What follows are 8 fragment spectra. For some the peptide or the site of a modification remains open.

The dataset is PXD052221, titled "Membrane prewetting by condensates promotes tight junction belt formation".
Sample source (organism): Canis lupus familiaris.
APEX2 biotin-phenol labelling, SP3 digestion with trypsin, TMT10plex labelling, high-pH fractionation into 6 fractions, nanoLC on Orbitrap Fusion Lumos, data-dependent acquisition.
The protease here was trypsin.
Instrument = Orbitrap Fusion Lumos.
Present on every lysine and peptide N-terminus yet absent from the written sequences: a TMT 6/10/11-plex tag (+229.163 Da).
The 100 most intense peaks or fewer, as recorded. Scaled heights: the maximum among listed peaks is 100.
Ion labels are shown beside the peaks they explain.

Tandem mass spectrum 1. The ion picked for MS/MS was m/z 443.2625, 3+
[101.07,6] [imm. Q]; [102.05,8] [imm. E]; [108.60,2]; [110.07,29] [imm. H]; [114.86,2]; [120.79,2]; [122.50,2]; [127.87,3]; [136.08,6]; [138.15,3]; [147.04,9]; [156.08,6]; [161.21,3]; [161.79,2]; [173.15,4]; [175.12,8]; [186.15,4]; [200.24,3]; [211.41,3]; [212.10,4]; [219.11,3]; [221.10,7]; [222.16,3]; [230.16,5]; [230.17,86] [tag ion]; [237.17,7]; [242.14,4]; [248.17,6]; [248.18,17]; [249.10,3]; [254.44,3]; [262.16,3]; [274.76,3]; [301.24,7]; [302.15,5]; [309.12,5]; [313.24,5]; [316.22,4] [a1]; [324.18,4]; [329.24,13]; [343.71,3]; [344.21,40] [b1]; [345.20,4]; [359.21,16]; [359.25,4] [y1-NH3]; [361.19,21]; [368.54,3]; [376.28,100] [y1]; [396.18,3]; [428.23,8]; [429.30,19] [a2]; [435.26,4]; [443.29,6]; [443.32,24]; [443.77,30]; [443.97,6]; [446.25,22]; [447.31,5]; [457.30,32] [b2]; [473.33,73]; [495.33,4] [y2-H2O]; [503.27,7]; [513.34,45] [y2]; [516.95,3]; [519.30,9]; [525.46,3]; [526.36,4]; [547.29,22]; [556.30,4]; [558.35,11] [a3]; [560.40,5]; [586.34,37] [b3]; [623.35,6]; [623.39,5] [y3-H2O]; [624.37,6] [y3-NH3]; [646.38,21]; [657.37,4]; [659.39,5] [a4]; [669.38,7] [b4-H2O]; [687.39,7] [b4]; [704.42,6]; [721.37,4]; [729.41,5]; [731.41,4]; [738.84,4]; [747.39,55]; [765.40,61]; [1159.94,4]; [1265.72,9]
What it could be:
* NLETQHK [highly likely]

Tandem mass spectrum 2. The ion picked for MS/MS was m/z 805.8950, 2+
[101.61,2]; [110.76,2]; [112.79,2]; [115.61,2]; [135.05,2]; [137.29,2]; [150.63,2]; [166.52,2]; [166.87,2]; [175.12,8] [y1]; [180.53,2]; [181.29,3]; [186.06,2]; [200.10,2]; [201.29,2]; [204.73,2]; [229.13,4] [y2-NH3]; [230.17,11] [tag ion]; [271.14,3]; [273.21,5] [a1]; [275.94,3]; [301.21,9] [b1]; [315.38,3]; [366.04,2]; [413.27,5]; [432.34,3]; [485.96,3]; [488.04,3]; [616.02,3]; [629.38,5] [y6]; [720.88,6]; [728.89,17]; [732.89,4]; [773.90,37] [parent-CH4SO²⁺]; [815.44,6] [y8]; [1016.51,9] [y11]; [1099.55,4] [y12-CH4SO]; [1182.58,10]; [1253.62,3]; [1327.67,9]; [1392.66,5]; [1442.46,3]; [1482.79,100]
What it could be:
* AM(ox)M(ox)GGSGEAQALAR [more likely than not]

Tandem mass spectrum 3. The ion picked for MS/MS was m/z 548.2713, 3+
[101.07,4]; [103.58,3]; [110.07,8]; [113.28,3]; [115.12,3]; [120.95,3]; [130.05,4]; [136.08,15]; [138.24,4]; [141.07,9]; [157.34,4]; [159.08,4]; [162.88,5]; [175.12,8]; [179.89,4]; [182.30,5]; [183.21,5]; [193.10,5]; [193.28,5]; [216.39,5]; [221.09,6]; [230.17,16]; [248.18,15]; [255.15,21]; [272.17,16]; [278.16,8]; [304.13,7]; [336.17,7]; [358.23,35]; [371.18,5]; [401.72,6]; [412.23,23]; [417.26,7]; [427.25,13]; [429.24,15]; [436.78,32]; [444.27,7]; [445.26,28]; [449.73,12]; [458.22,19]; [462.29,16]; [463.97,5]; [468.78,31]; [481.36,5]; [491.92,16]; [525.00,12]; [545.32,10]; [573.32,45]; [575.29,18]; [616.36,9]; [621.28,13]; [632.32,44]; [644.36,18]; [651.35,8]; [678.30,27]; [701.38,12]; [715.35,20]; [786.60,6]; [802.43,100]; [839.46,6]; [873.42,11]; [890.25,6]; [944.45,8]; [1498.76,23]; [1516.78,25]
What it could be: not identified

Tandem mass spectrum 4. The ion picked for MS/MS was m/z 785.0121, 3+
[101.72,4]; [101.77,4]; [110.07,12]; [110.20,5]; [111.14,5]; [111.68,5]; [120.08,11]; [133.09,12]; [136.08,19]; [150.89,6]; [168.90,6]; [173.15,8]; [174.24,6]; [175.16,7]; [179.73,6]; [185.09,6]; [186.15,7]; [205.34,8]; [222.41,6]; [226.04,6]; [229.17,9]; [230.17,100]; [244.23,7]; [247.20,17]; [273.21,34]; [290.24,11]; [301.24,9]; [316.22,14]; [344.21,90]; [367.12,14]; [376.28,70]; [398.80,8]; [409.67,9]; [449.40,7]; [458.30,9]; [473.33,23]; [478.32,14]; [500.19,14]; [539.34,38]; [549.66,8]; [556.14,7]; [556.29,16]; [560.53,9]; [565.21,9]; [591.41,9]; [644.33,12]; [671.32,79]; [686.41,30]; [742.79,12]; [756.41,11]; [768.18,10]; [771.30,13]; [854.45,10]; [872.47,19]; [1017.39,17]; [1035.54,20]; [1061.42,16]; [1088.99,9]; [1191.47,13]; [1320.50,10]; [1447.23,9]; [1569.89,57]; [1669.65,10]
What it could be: unknown

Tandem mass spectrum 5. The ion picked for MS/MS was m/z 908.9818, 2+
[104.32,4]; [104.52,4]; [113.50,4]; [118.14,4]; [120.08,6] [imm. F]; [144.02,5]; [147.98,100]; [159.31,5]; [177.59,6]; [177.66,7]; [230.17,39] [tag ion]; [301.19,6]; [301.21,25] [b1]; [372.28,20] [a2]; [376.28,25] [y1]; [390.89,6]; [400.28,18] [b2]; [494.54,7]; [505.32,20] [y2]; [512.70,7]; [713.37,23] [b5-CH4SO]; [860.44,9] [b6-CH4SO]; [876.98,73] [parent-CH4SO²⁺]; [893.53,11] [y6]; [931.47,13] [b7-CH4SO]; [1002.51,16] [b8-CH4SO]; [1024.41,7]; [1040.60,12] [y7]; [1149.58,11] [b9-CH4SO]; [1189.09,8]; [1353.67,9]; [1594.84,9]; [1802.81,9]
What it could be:
* AVM(ox)DDFAAFVEK [highly likely]

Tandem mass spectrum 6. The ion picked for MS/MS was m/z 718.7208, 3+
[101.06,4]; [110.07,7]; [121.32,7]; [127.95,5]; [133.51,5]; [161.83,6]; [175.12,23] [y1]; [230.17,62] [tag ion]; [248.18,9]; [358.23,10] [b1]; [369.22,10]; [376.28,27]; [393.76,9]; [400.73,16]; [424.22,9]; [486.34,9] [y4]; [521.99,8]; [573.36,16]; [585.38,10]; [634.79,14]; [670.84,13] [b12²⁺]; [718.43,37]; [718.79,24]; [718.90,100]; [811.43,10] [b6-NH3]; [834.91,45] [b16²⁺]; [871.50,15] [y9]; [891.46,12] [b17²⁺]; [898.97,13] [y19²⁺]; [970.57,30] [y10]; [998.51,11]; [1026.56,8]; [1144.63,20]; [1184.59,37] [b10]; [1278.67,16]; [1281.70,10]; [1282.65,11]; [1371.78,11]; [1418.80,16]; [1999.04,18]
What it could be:
* QAGGREPGSDVGAAGELVVR [highly likely]

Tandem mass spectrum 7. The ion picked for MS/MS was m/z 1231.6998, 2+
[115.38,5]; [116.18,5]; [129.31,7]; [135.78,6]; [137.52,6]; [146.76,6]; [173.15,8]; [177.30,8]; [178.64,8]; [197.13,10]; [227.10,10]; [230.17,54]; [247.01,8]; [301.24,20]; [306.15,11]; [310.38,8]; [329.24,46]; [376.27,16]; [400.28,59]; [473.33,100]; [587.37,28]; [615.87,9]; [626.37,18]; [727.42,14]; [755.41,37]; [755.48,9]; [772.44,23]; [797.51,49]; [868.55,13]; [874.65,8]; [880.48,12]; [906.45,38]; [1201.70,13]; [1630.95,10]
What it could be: no peptide assigned

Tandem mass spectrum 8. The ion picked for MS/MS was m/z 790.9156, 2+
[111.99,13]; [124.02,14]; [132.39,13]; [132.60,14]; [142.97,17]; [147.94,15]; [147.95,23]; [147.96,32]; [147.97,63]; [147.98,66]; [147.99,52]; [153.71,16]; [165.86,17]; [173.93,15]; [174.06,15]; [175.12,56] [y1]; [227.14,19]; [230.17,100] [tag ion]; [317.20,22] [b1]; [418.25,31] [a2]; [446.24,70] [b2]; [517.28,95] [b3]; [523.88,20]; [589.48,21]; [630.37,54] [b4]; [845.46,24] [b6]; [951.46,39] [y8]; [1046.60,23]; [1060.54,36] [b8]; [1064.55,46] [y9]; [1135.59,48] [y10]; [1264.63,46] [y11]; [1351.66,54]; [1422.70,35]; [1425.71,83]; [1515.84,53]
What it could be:
* SEAIQSSQFQAR [highly likely]